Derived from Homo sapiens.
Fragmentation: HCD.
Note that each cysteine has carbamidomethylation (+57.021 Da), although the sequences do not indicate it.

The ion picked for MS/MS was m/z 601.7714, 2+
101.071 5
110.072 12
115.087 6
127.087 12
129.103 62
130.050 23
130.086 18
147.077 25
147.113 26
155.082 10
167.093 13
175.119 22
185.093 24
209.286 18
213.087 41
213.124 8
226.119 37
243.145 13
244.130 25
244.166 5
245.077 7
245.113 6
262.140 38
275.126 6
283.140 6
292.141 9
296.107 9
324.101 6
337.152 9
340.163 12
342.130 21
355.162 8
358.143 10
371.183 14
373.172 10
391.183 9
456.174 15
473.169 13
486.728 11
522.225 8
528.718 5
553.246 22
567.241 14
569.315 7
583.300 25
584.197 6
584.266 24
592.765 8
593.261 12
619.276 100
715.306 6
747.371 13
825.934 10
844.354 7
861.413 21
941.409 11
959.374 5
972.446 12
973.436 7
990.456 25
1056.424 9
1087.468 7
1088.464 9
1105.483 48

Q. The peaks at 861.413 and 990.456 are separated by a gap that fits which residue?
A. gap=129.043; residue=glutamate (E); residue mass=129.043

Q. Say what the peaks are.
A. 147.113 y1 +K | 262.140 y2 +D | 391.183 y3 +E | 522.225 y4 +M | 619.276 y5 +P | 747.371 y6 +K | 861.413 y7 +N | 990.456 y8 +E | 1105.483 y9 +D | 553.246 y9^2 | 213.087 b2 +PD | 342.130 b3 +E | 456.174 b4 +N | 584.266 b5 +K | 941.409 b8 +PME | 1056.424 b9 +D | 528.718 b9^2 | 129.103 y1-H2O | 130.086 y1-NH3 | 244.130 y2-H2O | 245.113 y2-NH3 | 373.172 y3-H2O | 972.446 y8-H2O | 973.436 y8-NH3 | 486.728 y8-H2O^2 | 1087.468 y9-H2O | 1088.464 y9-NH3 | 567.241 b5-NH3 | 185.093 a2 | 592.765 precursor-H2O^2 | 593.261 precursor-NH3^2 | 243.145 NK internal | 245.077 DE internal | 358.143 PME internal | 473.169 PMED internal

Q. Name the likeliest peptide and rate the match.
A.
#1 PDENKPMEDK: very high

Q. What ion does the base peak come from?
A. m/z 619.276 represents y5, namely the last 5 residues (PMEDK), charge 1+.